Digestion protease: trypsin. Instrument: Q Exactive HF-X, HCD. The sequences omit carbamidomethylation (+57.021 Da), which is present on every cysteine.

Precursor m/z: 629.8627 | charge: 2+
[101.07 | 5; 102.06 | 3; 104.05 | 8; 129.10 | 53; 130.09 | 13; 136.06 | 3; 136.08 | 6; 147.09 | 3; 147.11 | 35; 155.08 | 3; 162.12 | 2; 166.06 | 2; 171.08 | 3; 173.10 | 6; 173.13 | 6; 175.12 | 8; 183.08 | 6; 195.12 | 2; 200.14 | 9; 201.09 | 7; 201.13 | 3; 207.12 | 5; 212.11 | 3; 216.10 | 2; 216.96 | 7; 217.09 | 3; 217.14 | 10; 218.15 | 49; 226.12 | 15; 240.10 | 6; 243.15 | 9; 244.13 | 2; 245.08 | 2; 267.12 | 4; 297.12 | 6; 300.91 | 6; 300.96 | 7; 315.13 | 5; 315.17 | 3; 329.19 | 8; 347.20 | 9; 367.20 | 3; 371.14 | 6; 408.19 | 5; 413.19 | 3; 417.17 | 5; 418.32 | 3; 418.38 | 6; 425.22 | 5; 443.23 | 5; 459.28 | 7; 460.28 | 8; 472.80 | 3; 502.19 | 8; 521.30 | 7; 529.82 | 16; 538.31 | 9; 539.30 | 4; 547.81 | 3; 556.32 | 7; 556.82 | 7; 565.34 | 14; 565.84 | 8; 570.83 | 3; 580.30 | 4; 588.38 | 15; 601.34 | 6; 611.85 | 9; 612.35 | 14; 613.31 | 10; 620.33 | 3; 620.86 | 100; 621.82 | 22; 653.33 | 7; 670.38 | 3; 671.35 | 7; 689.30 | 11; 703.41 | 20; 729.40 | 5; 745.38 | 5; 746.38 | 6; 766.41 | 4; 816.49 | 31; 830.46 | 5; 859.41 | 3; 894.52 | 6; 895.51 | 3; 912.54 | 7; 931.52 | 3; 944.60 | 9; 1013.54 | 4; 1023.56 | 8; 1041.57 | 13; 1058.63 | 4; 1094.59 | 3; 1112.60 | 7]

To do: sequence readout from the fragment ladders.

A neutral mass of 1257.711 Da follows from the precursor at m/z 629.8627 with charge 2+.

y series, reading in from the C-terminus, initial value water plus a proton (19.018):
y1 147.11: +128.09 = K
y2 218.15: +71.04 = A
y3 347.20: +129.05 = E
y4 460.28: +113.08 = L/I
y5 588.38: +128.10 = K
y6 703.41: +115.03 = D
y7 816.49: +113.08 = L/I
y8 944.60: +128.11 = K
y9 1058.63: +114.03 = N
Whole peptide (MH+) minus the last y ion: 200.09 = a gap that fits A + E (order open)

Reading from the N-terminal end, the b series starts at a proton (1.007):
b2 201.09: +200.08 = a gap that fits A + E (order open)
b3 315.13: +114.04 = N
b4 443.23: +128.10 = K
b5 556.32: +113.09 = L/I
b6 671.35: +115.03 = D
b8 912.54: +241.19 = a gap that fits K + L/I (order open)
b9 1041.57: +129.03 = E
b10 1112.60: +71.03 = A
Between the last b ion and the whole peptide (MH+ - H2O): 128.11 = K

That gives {200.08}NKLDKLEAK; these steps do not settle the rest. I and L are not distinguished.

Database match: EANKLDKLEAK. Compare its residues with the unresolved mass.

- EA: calculated 200.080, observed 200.08
The whole peptide comes to 1257.693 Da, against 1257.711 measured.

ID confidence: 99%
Peaks accounted for:
ion	m/z
prec-H2O++	620.86
y1-H2O+	129.10
y2+	218.15
y1+	147.11
y7+	816.49
y6+	703.41
y9++	529.82
y5+	588.38
y10++	565.34
b9+	1041.57
y1-NH3+	130.09
y8+	944.60
y3+	347.20
internal-NK	243.15
y2-H2O+	200.14
b5-H2O+	538.31
y4+	460.28
b9-H2O+	1023.56
y3-H2O+	329.19
b10+	1112.60
b6+	671.35
b10++	556.82
b8+	912.54
b6-H2O+	653.33
b2+	201.09
y9-NH3++	521.30
b5+	556.32
b3-H2O+	297.12
a2+	173.10
b8-H2O+	894.52
b2-H2O+	183.08
b4+	443.23
b3+	315.13
b4-H2O+	425.22
y9+	1058.63
y2-NH3+	201.13
a1+	102.06
b10-H2O+	1094.59
y8++	472.80
b8-NH3+	895.51
internal-DK	244.13